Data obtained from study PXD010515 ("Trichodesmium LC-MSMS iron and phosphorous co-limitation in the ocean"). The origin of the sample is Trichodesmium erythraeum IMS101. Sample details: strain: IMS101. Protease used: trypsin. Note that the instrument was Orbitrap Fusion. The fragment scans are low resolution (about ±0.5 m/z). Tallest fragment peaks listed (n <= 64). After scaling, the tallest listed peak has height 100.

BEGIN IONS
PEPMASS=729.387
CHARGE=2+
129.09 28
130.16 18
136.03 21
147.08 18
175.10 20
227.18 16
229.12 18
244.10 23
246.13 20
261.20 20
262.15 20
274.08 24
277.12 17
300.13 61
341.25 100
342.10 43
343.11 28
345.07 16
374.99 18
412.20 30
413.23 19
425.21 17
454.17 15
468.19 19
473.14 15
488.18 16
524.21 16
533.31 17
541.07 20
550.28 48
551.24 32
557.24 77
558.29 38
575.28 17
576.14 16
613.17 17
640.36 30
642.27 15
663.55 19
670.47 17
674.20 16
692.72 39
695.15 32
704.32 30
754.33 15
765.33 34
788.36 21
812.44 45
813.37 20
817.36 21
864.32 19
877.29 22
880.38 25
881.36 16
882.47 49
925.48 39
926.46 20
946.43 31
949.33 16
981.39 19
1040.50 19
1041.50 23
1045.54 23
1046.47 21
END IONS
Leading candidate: ADLLVELM[Oxidation]PNAQK, highly likely, 90%
Calculated mass: 1456.7596 Da | Taxon: Trichodesmium erythraeum | Residues whose order the peaks leave open: A1-L3, P9-Q12
Annotation: y1-H2O (129.09), y1 (147.08), b3 (300.13), b4 (413.23), y5 (557.24), y5 isotope (558.29), y6 (704.32), b7 (754.33), y7 (817.36), y8 (946.43), y9 (1045.54)